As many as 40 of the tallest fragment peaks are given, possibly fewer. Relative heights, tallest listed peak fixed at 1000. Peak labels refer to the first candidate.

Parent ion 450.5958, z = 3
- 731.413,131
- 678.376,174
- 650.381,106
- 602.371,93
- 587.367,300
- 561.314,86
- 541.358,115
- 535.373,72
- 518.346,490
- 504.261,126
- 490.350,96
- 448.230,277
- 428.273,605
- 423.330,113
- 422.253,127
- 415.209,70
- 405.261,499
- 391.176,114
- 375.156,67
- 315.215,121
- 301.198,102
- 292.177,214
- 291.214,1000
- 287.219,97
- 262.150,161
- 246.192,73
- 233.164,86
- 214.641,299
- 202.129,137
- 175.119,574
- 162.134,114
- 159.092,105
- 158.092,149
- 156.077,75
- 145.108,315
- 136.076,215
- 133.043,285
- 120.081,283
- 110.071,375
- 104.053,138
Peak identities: 291.214 (y(1)), 428.273 (y(2)), 214.641 (y(2)^2), 541.358 (y(3)), 292.177 (b(1)), 405.261 (b(2)), 518.346 (b(3)), 678.376 (b(4)), 490.350 (a(3)), 650.381 (a(4)), 104.053 (immonium M), 110.071 (immonium H), 120.081 (immonium F), 133.043 (immonium C(cam)), 145.108 (tag ion)
First choice: (+144.10)-FLIC(+57.02)MLHK(+144.10)
Estimated confidence: 0.99
Alternative assignments: none close
Precursor error: +3.9 ppm | Bonds covered: 7 of 7 | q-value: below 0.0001 | Observed mass: 1348.766 Da | Stretches of unproven order: none

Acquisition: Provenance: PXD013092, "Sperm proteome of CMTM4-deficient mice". Sample from Mus musculus. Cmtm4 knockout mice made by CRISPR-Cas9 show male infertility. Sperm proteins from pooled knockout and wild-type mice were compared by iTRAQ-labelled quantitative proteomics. Recorded for this sample: material: sperm; itraq mix: Cmtm4 knockout and wild type. Proteins were cut into peptides with trypsin. MS used: Q Exactive.